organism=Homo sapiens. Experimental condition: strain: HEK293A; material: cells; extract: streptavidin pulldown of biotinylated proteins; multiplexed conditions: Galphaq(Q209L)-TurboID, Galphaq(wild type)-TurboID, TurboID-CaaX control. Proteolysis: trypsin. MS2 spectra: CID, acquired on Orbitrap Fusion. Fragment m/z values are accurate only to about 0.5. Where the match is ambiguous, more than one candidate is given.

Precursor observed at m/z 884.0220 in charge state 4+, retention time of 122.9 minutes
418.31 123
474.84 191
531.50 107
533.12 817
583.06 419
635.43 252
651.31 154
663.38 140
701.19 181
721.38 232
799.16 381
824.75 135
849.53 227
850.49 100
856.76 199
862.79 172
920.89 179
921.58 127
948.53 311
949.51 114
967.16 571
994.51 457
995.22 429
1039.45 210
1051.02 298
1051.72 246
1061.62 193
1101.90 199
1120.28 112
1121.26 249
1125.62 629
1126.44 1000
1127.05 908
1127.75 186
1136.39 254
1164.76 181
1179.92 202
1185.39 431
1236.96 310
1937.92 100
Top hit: [TMTpro]-ITSDQVINSGLIFEDK[TMTpro]PK[TMTpro]PSK[TMTpro] (0.99)
Elemental formula: C135[13C]28H270N30[15N]8O46 | Calculated monoisotopic mass: 3532.0659 Da | Intensity explained: 53% | Backbone bonds with an ion: 12 of 20 | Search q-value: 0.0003 | Protein match: Centrosome and spindle pole-associated protein 1 (CSPP1, Q1MSJ5) | Residues: 606-626 | Species: Homo sapiens | Order taken from the database: T2-D4, G10-L11, F13-D15, P17-K18, P19-K21
Labelled peaks:
mz,ion
418.31,b1
474.84,b6++
531.50,b7++
583.06,y5++
635.43,y3
651.31,b10-H2O++
701.19,y10+++
721.38,b4
799.16,y6++
849.53,b5
850.49,b5 iso1
856.76,y7++ or y15-H2O+++
862.79,y15+++
948.53,b6
949.51,b6 iso1
967.16,b18+++
994.51,y9++
1039.45,y20+++
1051.02,y10++
1061.62,b7
1136.39,y12++
1164.76,y5
1179.92,y13++
1185.39,b16++
1236.96,y14++